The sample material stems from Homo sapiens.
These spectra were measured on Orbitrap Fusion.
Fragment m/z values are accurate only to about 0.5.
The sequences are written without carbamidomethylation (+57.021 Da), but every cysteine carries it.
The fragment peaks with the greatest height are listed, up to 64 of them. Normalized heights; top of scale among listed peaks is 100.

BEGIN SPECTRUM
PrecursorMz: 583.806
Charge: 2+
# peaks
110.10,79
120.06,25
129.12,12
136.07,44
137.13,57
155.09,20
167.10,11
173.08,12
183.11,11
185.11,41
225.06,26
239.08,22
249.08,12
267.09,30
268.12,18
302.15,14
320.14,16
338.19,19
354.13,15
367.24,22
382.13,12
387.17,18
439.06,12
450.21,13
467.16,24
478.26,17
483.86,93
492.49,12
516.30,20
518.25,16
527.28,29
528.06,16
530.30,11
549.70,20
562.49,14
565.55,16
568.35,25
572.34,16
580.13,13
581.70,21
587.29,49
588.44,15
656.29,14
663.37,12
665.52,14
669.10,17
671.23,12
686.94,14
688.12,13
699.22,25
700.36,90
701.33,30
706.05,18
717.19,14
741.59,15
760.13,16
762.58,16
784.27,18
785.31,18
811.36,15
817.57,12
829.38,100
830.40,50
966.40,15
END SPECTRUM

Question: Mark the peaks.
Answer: 185.11 is y1+; 387.17 is y3+; 516.30 is y4+; 587.29 is y5+; 700.36 is y6+; 829.38 is y7+; 966.40 is y8+; 483.86 is y8++; 527.28 is y9++; 338.19 is b3+; 467.16 is b4+; 167.10 is y1-H2O+; 811.36 is y7-H2O+; 183.11 is b2-H2O+; 320.14 is b3-H2O+; 173.08 is a2+; 110.10 is immonium H; 588.44 is y5+ M+1; 701.33 is y6+ M+1; 830.40 is y7+ M+1

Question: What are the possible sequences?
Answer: LSHELAETTR[Label:13C(6)15N(4)] - very high

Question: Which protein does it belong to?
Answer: Protein bicaudal D homolog 2 (BICD2, Q8TD16), residues 29 to 38.

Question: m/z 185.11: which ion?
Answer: The peak at m/z 185.11 comes from y1+, that is, the last residue (R), charge 1+.

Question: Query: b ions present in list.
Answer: b3 and b4.

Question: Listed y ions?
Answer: y1, y3, y4, y5, y6, y7, y8 and y9.